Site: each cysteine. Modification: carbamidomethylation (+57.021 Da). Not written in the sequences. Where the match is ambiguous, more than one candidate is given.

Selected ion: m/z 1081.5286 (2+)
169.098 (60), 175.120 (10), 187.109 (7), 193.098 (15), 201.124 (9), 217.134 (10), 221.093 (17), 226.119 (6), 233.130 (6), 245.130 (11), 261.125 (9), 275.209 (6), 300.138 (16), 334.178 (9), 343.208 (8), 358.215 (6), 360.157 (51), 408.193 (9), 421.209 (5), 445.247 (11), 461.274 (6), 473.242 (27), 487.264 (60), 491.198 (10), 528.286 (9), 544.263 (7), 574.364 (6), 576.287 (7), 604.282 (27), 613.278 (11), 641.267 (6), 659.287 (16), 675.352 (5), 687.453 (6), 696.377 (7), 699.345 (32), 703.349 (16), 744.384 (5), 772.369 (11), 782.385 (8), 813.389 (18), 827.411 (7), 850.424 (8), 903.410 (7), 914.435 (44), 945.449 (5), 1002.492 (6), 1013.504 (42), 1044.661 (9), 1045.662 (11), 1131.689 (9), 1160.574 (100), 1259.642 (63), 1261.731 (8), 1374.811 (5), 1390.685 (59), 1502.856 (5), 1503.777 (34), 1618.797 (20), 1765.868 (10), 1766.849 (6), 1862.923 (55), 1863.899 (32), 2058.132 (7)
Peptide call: PAMPFDLMVFVTNPDGSPAR, 99%
Modifications: none
Mass error: +4.2 ppm
Backbone bonds with an ion: 15 of 19
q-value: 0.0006
Observed mass: 2161.043 Da
Order not fixed by the main ion series: P1-A2, P14-D15, G16-S17, P18-A19
Ion assignments:
y11+: 1160.574
y12+: 1259.642
y5+: 487.264
b2+: 169.098
y13+: 1390.685
y17+: 1862.923
internal PFD: 360.157
y9+: 914.435
y10+: 1013.504
y14+: 1503.777
y7+: 699.345
internal PFDLM: 604.282
internal PFDL: 473.242
y15+: 1618.797
y8+: 813.389
b3+: 300.138
internal PFDLMV: 703.349
b6+: 659.287
internal PF: 245.130
b7+: 772.369
internal PF-CO: 217.134
internal MPFD: 491.198
y16+: 1765.868
y1+: 175.120
internal VT: 201.124
y3+: 343.208
b8+: 903.410
b5+: 544.263
b9+: 1002.492

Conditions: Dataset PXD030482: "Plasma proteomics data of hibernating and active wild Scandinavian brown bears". Organism of origin: Ursus arctos arctos. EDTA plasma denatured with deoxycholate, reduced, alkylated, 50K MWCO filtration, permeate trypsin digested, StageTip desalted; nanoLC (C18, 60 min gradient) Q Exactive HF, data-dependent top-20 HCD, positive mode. The digestion used trypsin. Measured on Q Exactive HF (HCD).